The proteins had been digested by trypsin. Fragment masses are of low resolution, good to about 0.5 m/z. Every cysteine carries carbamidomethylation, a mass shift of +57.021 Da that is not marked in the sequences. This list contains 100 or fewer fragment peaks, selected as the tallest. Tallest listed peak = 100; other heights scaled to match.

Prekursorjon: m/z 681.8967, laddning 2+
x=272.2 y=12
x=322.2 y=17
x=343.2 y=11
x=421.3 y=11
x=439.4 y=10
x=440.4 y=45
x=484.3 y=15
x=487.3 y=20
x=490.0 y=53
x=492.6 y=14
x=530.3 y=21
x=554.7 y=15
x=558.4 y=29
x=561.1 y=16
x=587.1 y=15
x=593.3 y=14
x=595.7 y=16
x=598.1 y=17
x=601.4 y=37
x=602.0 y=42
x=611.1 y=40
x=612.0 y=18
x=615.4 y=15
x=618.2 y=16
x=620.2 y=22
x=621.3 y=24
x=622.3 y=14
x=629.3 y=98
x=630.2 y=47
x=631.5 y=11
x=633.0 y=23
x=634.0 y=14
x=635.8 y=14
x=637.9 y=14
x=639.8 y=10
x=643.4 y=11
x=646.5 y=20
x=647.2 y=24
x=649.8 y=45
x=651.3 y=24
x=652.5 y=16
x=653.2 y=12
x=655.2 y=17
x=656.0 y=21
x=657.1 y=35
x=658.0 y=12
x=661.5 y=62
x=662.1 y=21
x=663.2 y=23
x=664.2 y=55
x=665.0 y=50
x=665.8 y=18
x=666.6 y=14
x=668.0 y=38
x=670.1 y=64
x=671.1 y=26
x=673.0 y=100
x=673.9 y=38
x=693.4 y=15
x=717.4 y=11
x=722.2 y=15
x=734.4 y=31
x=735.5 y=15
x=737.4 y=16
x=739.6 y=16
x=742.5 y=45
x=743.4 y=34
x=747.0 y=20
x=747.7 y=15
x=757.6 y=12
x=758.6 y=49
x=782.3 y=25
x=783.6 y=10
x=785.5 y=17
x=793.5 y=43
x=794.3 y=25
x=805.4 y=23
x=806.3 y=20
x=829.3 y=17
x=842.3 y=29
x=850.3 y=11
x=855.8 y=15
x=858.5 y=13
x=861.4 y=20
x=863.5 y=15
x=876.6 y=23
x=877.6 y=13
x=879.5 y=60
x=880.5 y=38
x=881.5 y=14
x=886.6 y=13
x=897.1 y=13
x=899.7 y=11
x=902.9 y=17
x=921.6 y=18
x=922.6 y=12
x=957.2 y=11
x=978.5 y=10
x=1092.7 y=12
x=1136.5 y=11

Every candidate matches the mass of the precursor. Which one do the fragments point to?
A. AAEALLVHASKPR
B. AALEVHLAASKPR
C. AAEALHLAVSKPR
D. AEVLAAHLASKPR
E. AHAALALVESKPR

Option B, AALEVHLAASKPR.

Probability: 99%
Assigned peaks: 272.2 is y2+; 440.4 is y8++; 484.3 is b5+; 487.3 is y4+; 490.0 is y9++; 558.4 is y5+; 611.1 is y11++; 621.3 is b6+; 629.3 is y6+; 630.2 is y6+ iso1; 673.0 is precursor-H2O++; 734.4 is b7+; 735.5 is b7+ iso1; 742.5 is y7+; 805.4 is b8+; 876.6 is b9+; 877.6 is b9+ iso1; 879.5 is y8+; 880.5 is y8+ iso1; 978.5 is y9+